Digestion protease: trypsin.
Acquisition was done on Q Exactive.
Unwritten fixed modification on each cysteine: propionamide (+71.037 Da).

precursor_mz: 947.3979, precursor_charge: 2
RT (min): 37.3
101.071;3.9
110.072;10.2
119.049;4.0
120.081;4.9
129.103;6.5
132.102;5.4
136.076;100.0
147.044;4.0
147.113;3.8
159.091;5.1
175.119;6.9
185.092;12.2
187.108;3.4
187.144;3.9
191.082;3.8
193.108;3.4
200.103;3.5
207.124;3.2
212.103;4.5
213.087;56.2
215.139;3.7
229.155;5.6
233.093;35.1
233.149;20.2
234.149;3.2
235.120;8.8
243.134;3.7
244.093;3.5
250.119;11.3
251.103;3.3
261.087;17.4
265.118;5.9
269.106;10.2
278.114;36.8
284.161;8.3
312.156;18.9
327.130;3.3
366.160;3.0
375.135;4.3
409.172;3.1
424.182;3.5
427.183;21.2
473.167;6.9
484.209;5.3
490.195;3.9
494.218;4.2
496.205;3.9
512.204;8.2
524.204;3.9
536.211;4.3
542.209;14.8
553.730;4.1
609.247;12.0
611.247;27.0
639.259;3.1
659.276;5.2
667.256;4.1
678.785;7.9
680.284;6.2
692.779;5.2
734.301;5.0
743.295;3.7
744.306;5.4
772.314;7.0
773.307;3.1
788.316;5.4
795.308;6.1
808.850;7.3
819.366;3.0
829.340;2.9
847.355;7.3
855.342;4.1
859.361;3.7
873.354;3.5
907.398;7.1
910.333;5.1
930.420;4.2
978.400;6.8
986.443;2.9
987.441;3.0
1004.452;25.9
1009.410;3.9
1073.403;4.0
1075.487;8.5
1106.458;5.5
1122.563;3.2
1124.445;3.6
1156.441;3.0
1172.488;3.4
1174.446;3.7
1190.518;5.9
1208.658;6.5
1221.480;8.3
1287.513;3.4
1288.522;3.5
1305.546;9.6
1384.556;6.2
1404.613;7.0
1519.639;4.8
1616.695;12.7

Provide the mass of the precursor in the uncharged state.
Using (m/z − 1.00728) × 2, the mass is 1892.781 Da.

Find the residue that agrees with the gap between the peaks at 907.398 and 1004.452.
The difference is 97.054, which corresponds to proline (P), residue mass 97.053.

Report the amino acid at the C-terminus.
Leucine or isoleucine [L/I].

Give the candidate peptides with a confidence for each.
YNPDVDDAPHMQDYTL - almost certain

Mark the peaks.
{"Q immonium": 101.071, "H immonium": 110.072, "y1": 132.102, "Y immonium": 136.076, "internal-PD-CO": 185.092, "internal-PH-CO": 207.124, "internal-NP": 212.103, "internal-PD": 213.087, "y2-H2O": 215.139, "y2": 233.149, "internal-PH": 235.120, "internal-QD": 244.093, "a2": 250.119, "b2-NH3": 261.087, "internal-YT": 265.118, "internal-HM": 269.106, "b2": 278.114, "internal-PDV": 312.156, "internal-NPD": 327.130, "internal-PHM": 366.160, "internal-MQD": 375.135, "internal-PDVD": 427.183, "b4-NH3": 473.167, "b4": 490.195, "y8-NH3(2+)": 494.218, "internal-PDVDD": 542.209, "b10-H2O(2+)": 553.730, "internal-PHMQD": 609.247, "internal-PHMQDY": 772.314, "y14(2+)": 808.850, "y7": 907.398, "y8-H2O": 986.443, "y8-H2O 13C": 987.441, "y8": 1004.452, "y9": 1075.487, "b10-H2O": 1106.458, "y10": 1190.518, "y11-NH3": 1288.522, "y11": 1305.546, "y12": 1404.613, "y13": 1519.639, "y14": 1616.695}